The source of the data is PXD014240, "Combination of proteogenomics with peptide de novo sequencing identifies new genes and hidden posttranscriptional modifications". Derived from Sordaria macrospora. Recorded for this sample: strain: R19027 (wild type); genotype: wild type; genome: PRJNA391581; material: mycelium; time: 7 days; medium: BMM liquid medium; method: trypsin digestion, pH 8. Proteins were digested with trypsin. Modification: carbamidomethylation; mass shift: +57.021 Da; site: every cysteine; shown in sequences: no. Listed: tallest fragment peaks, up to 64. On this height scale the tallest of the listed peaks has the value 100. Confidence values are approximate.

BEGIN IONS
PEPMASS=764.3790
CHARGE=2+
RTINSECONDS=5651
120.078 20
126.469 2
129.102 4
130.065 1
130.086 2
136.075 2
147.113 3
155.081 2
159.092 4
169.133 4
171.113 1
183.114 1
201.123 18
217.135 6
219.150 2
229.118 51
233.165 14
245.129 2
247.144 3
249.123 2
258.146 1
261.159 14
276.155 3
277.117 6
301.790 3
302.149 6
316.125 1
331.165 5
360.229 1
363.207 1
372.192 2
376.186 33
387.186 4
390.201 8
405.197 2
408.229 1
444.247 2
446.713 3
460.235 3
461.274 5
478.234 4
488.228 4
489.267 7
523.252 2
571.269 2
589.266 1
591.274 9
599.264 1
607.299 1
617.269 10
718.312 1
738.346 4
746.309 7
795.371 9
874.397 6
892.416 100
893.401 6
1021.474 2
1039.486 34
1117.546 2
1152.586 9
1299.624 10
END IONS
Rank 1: VEFLFPGFWEEK (99%)
Molecular formula: C77H102N14O19; Calculated mass: 1526.7446 Da; Cleavages seen: 10 of 11; Protein: S-methyl-5'-thioadenosine phosphorylase (SMACR_06132, A0A8S8ZEG2); Neutral mass: 1526.743 Da
Annotated peaks:
| m/z | ion |
|---|---|
| 120.078 | Imm-F |
| 129.102 | y1-H2O |
| 130.086 | y1-NH3 |
| 147.113 | y1 |
| 155.081 | int(PG) |
| 159.092 | Imm-W |
| 201.123 | a2 |
| 217.135 | int(FP-CO) |
| 229.118 | b2 |
| 233.165 | int(FL-CO) |
| 245.129 | int(FP) |
| 249.123 | int(EF-CO) |
| 258.146 | y2-H2O |
| 261.159 | int(FL) |
| 276.155 | y2 |
| 277.117 | int(EF) |
| 302.149 | int(FPG) |
| 372.192 | int(EFL-H2O) |
| 376.186 | b3 |
| 387.186 | y3-H2O |
| 390.201 | int(EFL) |
| 405.197 | y3 |
| 408.229 | int(FLF) |
| 446.713 | y7²⁺ |
| 461.274 | a4 |
| 488.228 | int(PGFW) |
| 489.267 | b4 |
| 591.274 | y4 |
| 617.269 | int(PGFWE) |
| 738.346 | y5 |
| 746.309 | int(PGFWEE) |
| 795.371 | y6 |
| 874.397 | y7-H2O |
| 892.416 | y7 |
| 1021.474 | y8-H2O |
| 1039.486 | y8 |
| 1152.586 | y9 |
| 1299.624 | y10 |